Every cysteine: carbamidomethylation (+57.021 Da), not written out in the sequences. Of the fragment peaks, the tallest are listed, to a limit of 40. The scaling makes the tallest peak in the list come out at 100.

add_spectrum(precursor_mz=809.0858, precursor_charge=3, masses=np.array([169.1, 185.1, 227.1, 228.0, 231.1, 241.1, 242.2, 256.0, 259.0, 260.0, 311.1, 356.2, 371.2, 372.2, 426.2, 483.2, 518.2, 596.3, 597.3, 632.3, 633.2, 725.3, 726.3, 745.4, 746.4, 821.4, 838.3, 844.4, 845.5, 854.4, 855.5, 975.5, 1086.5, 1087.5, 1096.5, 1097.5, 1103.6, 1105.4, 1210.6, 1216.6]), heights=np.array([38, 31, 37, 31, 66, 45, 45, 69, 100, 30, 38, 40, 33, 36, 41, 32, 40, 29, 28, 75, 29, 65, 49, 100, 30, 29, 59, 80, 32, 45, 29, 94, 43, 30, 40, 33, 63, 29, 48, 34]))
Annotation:
b2: 259.0
y6: 745.4
y8: 975.5
y7: 844.4
y5: 632.3
y2: 256.0
a2: 231.1
y9: 1103.6
b8: 854.4
b2-H2O: 241.1
y4: 518.2
b10: 1096.5
b3: 372.2
y10: 1216.6
y3: 371.2
b10 iso1: 1097.5
y7 iso1: 845.5
y6 iso1: 746.4
y5 iso1: 633.2
b11-H2O++: 596.3
b8 iso1: 855.5
Sequence: EEIPVNDGIELLQMVLNFDTK(+8)
Certainty: 99%
Alternatives: n/a
Chemical formula: C101[13C]6H173N23[15N]2O36S | Error: +0.7 ppm | Share of listed intensity explained: 60% | Protein match: Exportin-5 (XPO5, Q9HAV4) | Protein's organism: Homo sapiens | Measured neutral mass: 2424.236 Da | Order not fixed by the main ion series: P4-G8, I9-E10, T20-K21

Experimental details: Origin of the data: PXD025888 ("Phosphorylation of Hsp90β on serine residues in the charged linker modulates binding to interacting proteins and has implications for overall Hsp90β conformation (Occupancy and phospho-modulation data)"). organism=Homo sapiens. Data were collected on Orbitrap Fusion. Low-resolution MS/MS; allow 0.5 m/z on fragment masses.